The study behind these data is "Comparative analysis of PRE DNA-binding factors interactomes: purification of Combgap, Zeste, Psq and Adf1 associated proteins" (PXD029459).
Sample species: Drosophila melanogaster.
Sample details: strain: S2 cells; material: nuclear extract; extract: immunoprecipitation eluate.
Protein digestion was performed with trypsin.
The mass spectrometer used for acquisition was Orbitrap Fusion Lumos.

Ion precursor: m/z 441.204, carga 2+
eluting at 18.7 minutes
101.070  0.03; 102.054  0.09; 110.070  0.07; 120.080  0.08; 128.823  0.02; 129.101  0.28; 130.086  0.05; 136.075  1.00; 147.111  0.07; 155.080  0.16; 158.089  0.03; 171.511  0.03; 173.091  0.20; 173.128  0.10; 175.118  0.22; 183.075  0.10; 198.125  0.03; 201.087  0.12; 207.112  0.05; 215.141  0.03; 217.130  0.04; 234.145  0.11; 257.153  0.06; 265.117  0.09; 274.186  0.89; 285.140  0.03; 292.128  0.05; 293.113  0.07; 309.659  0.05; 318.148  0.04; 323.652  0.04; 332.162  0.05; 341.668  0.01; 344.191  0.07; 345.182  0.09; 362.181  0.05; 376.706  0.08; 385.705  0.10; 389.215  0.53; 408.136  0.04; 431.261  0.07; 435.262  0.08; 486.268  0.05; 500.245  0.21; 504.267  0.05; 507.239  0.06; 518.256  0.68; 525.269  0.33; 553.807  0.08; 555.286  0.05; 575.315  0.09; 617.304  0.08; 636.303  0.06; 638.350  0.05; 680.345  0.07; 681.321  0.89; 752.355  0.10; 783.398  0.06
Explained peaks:
136.075	imm. Y
681.321	y5
274.186	y2
518.256	y4
389.215	y3
175.118	y1
500.245	y4-H2O
173.091	a2
201.087	b2
183.075	b2-H2O
752.355	y6
265.117	int YE-CO
102.054	a1
293.113	int YE
332.162	y5-H2O++
408.136	int YED
158.089	y1-NH3
Peptide: EAYEDVR (99%)
PTMs: none; Chemical formula: C37H56N10O15; Backbone bonds with an ion: 6 of 6; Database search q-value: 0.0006; Order not shown by the fragments: none